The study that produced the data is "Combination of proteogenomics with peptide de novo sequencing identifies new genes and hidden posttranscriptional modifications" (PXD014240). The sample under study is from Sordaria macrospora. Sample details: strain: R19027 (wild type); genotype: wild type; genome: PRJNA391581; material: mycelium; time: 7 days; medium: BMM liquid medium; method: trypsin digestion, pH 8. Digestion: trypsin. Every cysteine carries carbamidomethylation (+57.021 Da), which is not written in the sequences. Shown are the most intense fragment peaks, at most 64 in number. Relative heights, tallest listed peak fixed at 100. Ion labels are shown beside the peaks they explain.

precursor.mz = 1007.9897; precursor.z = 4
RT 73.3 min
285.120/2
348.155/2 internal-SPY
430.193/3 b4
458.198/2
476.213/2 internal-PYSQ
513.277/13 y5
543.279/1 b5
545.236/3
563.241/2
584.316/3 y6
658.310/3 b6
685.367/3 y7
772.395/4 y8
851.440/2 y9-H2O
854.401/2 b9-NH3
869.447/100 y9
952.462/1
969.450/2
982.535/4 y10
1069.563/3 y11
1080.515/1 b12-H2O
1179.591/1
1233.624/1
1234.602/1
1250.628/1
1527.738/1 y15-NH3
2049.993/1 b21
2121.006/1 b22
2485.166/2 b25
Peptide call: SLNDLDGGVGGIGFTGQHNPIAYNSPYSQSIPSTAPGSPR
Probability: 90%
Elemental formula: C175H266N50O60; Monoisotopic mass: 4027.9300 Da; Error: -0.1 ppm; Matched intensity: 89%; Bonds covered: 13 of 39; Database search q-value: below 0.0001; Protein match: 6-phosphofructo-2-kinase domain-containing protein (SMACR_02421, A0A8S8ZI60); Location: 72-111; Organism: Sordaria macrospora; Precursor neutral mass: 4027.930 Da